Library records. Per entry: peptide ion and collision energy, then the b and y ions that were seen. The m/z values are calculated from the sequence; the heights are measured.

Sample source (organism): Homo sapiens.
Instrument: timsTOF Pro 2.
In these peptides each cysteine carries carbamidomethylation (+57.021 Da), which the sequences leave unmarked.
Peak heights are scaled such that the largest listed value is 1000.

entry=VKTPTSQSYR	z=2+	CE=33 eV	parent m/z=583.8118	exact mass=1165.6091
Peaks
329.218 761 [b3+]
553.273 851 [y4+]
640.305 418 [y5+]
741.353 403 [y6+]
838.405 1000 [y7+]
939.453 806 [y8+]
1067.548 164 [y9+]

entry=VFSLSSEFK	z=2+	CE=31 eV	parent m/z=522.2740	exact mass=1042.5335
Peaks
294.181 587 [y2+]
334.176 556 [b3+]
423.224 365 [y3+]
510.256 984 [y4+]
597.288 333 [y5+]
710.372 683 [y6+]
797.404 1000 [y7+]
944.472 444 [y8+]

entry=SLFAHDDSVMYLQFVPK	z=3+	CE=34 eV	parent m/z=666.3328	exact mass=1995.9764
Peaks
244.166 753 [y2+]
343.234 1000 [y3+]
447.758 894 [y7++]
490.302 400 [y4+]
513.278 412 [y8++]
552.245 588 [b10++]
556.288 706 [b5+]
618.361 129 [y5+]
671.315 871 [b6+]
731.445 506 [y6+]
786.342 647 [b7+]
873.374 659 [b8+]
894.508 129 [y7+]
972.442 282 [b9+]
1025.549 118 [y8+]
1103.483 647 [b10+]
1266.546 118 [b11+]

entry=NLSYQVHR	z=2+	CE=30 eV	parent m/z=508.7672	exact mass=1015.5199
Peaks
228.134 67 [b2+]
312.178 324 [y2+]
315.166 425 [b3+]
411.246 452 [y3+]
539.305 486 [y4+]
702.368 318 [y5+]
789.400 1000 [y6+]
902.484 123 [y7+]